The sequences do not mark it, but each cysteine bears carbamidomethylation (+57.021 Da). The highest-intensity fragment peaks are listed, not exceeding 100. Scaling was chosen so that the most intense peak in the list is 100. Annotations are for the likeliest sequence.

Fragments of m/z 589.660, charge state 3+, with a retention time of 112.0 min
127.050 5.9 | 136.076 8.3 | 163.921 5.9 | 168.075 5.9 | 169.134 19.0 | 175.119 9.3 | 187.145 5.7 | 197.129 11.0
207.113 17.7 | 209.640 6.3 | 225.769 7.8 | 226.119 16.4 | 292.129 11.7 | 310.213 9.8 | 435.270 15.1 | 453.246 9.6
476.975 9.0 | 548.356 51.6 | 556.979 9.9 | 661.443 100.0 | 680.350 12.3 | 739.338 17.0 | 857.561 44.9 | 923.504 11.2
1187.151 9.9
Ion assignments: 175.119 -> y(1) +R | 435.270 -> y(3) +LF | 548.356 -> y(4) +L | 661.443 -> y(5) +I | 857.561 -> y(7) +PV | 739.338 -> b(7) | 169.134 -> internal PV-CO | 197.129 -> internal PV | 226.119 -> internal PQ | 310.213 -> internal PVI | 453.246 -> internal PQVQ
Top hit: GNPQVQDGNPVILLFR (prob. 90%)
Chemical formula: C79H127N23O23
Theoretical neutral mass: 1765.9475 Da
Backbone bonds with an ion: 6 of 15
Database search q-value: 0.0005
Organism: Mus musculus
Measured neutral mass: 1765.958 Da

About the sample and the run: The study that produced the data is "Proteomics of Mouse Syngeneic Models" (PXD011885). Organism(s): Mus musculus. Sample conditions: strain: A20; tumor type: B cell lymphoma; extract: membrane-enriched fraction. Digestion protease: trypsin. These are HCD spectra acquired on Q Exactive.